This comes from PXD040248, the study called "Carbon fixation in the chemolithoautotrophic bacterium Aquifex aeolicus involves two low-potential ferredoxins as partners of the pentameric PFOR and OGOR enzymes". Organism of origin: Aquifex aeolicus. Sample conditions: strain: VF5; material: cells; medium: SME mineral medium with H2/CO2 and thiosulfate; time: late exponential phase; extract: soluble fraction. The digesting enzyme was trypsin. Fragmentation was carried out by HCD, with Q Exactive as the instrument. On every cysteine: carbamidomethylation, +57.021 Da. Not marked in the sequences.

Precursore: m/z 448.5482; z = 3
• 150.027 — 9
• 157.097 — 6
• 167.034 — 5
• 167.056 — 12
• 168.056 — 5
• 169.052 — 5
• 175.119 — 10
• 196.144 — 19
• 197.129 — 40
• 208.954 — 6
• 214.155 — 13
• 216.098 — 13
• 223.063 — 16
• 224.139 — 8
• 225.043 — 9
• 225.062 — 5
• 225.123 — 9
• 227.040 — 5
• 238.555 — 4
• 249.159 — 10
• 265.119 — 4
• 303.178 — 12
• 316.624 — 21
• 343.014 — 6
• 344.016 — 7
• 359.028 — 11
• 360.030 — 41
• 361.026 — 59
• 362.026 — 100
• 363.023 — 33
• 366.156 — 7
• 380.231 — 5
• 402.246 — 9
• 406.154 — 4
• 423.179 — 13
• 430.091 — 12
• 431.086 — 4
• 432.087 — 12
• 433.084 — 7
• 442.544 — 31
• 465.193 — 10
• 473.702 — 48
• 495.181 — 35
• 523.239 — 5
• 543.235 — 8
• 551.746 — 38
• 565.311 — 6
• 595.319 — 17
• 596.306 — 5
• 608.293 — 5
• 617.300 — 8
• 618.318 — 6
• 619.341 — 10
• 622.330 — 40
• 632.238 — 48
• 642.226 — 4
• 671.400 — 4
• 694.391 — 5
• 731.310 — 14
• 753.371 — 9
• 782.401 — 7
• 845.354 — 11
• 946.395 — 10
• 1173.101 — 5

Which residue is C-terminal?
The residue is arginine (R).

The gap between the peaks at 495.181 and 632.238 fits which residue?
The peaks are 137.057 apart, matching histidine (H) with residue mass 137.059.

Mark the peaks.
{"y1 +R": 175.119, "y3 +CC": 495.181, "y4 +H": 632.238, "y4(2+)": 316.624, "y5 +V": 731.310, "y5(2+)": 366.156, "y6 +N": 845.354, "y6(2+)": 423.179, "y7 +T": 946.395, "y7(2+)": 473.702, "y8(2+) +V": 523.239, "y9(2+) +G": 551.746, "y10(2+) +L": 608.293, "y7-17(2+)": 465.193, "y9-17(2+)": 543.235, "b2-18": 224.139, "b2-17": 225.123, "b4-18": 380.231, "b6-18": 595.319, "b6-17": 596.306, "b7-18": 694.391, "a2": 214.155, "precursor-18(3+)": 442.544}

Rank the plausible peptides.
QLGVTNVHCCR [confident]

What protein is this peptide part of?
CoB--CoM heterodisulfide reductase iron-sulfur subunit A family protein (ENJ61_02095, A0A7C5Q1K0), residues 171 to 181.

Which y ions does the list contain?
y1, y3, y4, y5, y6, y7, y8, y9 and y10.

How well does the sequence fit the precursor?
Theory gives m/z 448.5484; the error is then -0.5 ppm.